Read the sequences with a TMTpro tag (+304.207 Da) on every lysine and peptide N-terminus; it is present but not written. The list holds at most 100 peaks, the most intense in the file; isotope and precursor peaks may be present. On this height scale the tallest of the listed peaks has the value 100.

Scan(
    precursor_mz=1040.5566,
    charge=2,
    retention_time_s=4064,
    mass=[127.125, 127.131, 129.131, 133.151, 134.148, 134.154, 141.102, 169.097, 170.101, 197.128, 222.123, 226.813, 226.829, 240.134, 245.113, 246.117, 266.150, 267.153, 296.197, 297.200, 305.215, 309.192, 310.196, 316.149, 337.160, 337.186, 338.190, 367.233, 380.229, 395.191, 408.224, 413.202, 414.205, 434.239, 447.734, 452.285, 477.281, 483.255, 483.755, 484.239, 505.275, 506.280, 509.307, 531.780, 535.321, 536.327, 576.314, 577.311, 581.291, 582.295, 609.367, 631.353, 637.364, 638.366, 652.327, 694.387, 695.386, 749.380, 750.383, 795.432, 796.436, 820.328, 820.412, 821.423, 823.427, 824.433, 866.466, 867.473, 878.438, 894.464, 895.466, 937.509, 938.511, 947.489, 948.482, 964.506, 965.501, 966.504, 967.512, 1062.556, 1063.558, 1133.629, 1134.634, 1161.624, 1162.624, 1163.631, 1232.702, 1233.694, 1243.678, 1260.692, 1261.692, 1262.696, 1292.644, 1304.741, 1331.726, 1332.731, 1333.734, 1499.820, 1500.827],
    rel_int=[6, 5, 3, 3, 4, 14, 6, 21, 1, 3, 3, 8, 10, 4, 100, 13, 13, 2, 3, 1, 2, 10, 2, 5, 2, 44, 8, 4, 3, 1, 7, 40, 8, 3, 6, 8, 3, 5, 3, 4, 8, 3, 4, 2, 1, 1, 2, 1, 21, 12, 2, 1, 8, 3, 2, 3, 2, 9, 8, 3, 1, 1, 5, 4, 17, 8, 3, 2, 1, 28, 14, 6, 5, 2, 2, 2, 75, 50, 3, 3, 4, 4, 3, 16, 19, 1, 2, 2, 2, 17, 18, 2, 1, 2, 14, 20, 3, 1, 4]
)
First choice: FGQGEAAPVVAPAPAPAPE - 0.99
Modifications: only the fixed ones
Theoretical neutral mass: 2079.0961 Da
Precursor mass error: +1.2 ppm
Share of listed intensity explained: 90%
Bond coverage: 17 of 18
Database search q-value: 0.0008
Precursor neutral mass: 2079.099 Da
Order taken from the database: P18-E19
Fragment annotation:
reporter ion: 127.125
reporter ion: 127.131
reporter ion: 129.131
reporter ion: 133.151
reporter ion: 134.148
reporter ion: 134.154
AP-CO internal: 141.102
AP internal: 169.097
AP internal 13C: 170.101
PV internal: 197.128
AAP internal: 240.134
y2: 245.113
y2 13C: 246.117
PAP internal: 266.150
PAP internal 13C: 267.153
PVV internal: 296.197
PVV internal 13C: 297.200
intact tag: 305.215
y3: 316.149
APAP internal: 337.186
APAP internal 13C: 338.190
APVV internal: 367.233
y4-H2O: 395.191
y4: 413.202
y4 13C: 414.205
PAPAP internal: 434.239
b1: 452.285
y5: 484.239
PAPAPA internal: 505.275
PAPAPA internal 13C: 506.280
b2: 509.307
PVVAPA internal: 535.321
y6: 581.291
y6 13C: 582.295
a3: 609.367
b3: 637.364
b3 13C: 638.366
y7: 652.327
b4: 694.387
b4 13C: 695.386
y8: 749.380
y8 13C: 750.383
a5: 795.432
a5 13C: 796.436
y9: 820.412
y9 13C: 821.423
b5: 823.427
b5 13C: 824.433
a6: 866.466
a6 13C: 867.473
b6: 894.464
b6 13C: 895.466
a7: 937.509
a7 13C: 938.511
b7-H2O: 947.489
b7: 965.501
b7 13C: 966.504
b7 13C2: 967.512
b8: 1062.556
a9: 1133.629
a9 13C: 1134.634
b9: 1161.624
b9 13C: 1162.624
b9 13C2: 1163.631
a10: 1232.702
b10-NH3: 1243.678
b10: 1260.692
b10 13C: 1261.692
b10 13C2: 1262.696
b11: 1331.726
b11 13C: 1332.731
b11 13C2: 1333.734
b13: 1499.820

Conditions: enzyme=trypsin. Source instrument: Orbitrap Fusion Lumos.